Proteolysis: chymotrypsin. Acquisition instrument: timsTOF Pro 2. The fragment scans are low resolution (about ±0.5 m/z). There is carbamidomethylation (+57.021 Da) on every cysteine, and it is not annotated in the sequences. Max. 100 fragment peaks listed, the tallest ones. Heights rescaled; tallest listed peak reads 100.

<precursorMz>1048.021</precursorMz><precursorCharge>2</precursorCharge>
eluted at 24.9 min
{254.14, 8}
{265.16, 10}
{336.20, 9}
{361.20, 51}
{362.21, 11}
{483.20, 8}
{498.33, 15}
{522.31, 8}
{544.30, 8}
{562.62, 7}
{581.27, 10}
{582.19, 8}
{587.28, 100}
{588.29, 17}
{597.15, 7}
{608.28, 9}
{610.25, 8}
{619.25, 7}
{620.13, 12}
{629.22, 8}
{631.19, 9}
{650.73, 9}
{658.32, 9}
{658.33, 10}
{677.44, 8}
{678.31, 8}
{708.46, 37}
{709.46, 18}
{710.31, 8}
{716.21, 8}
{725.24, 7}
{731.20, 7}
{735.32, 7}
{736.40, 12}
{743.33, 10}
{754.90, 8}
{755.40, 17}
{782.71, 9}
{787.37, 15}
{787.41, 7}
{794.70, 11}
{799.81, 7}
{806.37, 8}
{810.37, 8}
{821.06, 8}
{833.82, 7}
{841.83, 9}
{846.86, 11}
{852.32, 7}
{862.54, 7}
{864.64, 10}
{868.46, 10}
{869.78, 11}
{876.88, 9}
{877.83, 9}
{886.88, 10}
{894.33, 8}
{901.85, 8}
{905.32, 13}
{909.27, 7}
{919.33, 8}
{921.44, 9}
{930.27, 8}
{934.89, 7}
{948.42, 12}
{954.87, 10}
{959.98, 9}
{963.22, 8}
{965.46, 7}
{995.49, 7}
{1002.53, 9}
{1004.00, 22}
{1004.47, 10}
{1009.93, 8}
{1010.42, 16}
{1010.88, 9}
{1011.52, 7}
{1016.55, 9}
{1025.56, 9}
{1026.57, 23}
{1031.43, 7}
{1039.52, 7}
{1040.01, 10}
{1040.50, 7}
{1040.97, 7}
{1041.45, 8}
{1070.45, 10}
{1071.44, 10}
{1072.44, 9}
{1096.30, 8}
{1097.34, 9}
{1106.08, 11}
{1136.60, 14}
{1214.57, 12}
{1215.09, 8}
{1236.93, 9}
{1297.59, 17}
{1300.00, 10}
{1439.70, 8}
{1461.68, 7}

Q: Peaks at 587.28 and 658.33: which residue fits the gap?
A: A residue mass of 71.04, that of alanine (A), matches the observed gap of 71.05.

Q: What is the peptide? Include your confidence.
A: IVERPLPGYPDAEAPEPSSA
ID confidence: 99%

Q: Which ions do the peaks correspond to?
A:
y6+	587.28
y4+	361.20
b6+	708.46
b6+ 13C	709.46
y6+ 13C	588.29
b4+	498.33
y8+	787.37
y4+ 13C	362.21
y11+	1070.45
y7+	658.33
b9+	1025.56
b8+	862.54